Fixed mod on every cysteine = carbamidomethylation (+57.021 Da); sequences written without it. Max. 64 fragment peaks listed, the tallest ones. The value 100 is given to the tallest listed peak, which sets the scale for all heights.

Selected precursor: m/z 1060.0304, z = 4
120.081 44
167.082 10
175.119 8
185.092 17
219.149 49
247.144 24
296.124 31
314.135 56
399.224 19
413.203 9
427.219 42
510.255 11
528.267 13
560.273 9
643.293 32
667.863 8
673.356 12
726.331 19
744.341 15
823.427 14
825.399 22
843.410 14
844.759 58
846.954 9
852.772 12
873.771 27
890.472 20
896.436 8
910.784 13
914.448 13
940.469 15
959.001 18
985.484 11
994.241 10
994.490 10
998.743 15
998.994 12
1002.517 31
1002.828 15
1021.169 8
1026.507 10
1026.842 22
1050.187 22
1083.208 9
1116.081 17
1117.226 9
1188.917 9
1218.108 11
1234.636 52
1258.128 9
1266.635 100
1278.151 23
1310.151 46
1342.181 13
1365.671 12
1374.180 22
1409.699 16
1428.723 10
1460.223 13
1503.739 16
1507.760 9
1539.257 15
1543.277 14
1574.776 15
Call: VFPSEITDTVAASTAQSPGM(ox)NLSHSASSLSLQQAFSELRR
Reliability: almost certain
Alternative assignments: none found
Calculated monoisotopic mass: 4236.0757 Da
Protein: Serine/threonine-protein kinase WNK1 (WNK1, Q9H4A3)
Residues: 1273-1312
Protein's organism: Homo sapiens
Residues whose order the peaks leave open: V1-F2, P3-E5, T7-T9, G19-M20, N21-L22, A26-L29, S30-R39
Annotation: 120.081 is imm. F; 167.082 is int(PS-18); 175.119 is y1; 185.092 is int(PS); 219.149 is a2; 247.144 is b2; 296.124 is int(PSE-18); 314.135 is int(PSE); 427.219 is int(PSEI); 528.267 is int(PSEIT); 560.273 is b5; 643.293 is int(PSEITD); 667.863 is y11^2; 673.356 is b6; 844.759 is y23^3; 846.954 is y15^2; 873.771 is y24^3; 890.472 is y16^2; 959.001 is y17^2; 1002.517 is y18^2; 1002.828 is y28^3; 1026.507 is y29^3; 1026.842 is y29^3 isotope; 1050.187 is y30^3; 1083.208 is y31^3; 1116.081 is y20^2; 1188.917 is y34^3; 1218.108 is y22^2; 1234.636 is y23-64^2; 1258.128 is y23-17^2; 1266.635 is y23^2; 1278.151 is y24-64^2; 1310.151 is y24^2; 1342.181 is y25-64^2; 1365.671 is y25-17^2; 1374.180 is y25^2; 1409.699 is y26^2; 1460.223 is y27^2; 1503.739 is y28^2; 1539.257 is y29^2; 1574.776 is y30^2

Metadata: Material from Homo sapiens was analysed. The digest was prepared with trypsin. These are HCD spectra.